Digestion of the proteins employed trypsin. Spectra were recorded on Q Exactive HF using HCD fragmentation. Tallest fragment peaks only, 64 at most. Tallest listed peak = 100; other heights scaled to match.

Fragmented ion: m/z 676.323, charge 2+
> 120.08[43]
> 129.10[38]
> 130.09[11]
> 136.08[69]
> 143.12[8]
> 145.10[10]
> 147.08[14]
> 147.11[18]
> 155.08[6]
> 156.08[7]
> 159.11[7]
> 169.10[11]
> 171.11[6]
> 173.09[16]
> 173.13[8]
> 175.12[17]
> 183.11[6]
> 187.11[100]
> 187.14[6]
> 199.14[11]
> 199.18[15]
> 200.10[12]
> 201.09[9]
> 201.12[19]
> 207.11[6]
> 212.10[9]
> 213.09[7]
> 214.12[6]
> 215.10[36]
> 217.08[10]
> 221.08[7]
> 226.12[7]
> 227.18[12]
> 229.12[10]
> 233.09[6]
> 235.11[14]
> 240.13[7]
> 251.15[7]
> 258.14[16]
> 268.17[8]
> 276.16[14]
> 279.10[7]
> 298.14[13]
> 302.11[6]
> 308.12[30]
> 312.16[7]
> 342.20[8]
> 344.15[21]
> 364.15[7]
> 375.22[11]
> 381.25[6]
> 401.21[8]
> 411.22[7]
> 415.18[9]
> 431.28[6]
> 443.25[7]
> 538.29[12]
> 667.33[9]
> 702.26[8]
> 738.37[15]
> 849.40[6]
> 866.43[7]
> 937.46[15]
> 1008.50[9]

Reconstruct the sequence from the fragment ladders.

The precursor is at m/z 676.323, its charge is 2+, and its neutral mass is 1350.631 Da.

y series (read from the C-terminus; start 19.018, water plus a proton):
y1 147.11: +128.09 = K
y2 276.16: +129.05 = E
y3 375.22: +99.06 = V
y4 538.29: +163.07 = Y
y5 667.33: +129.04 = E
y6 738.37: +71.04 = A
y7 866.43: +128.06 = Q
y8 937.46: +71.03 = A
y9 1008.50: +71.04 = A
The gap from the last y ion to the whole peptide (MH+) is 343.14, which corresponds to residues left unassigned

Here is the b series, read from the N-terminus and starting from a proton (1.007):
b2 215.10: +214.09 = a gap consistent with D + V
b3 344.15: +129.05 = E
b4 415.18: +71.03 = A

From these steps alone: <gap 214.09>EAAQAEYVEK.

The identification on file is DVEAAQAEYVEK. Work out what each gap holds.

Gap 214.09 -> DV (214.095)
Total: 1350.630 Da calculated, 1350.631 Da from the precursor.

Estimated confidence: 0.99
Peak assignments: a2 (187.11), Y immonium (136.08), y1-H2O (129.10), b2 (215.10), b3 (344.15), internal VE-CO (201.12), y1 (147.11), internal EA-CO (173.09), y2-H2O (258.14), y8 (937.46), y6 (738.37), y2 (276.16), internal AQ (200.10), y4 (538.29), y3 (375.22), y1-NH3 (130.09), internal VE (229.12), y9 (1008.50), b4 (415.18), internal EA (201.09), y5 (667.33), y7 (866.43), internal AEY (364.15), y7-NH3 (849.40)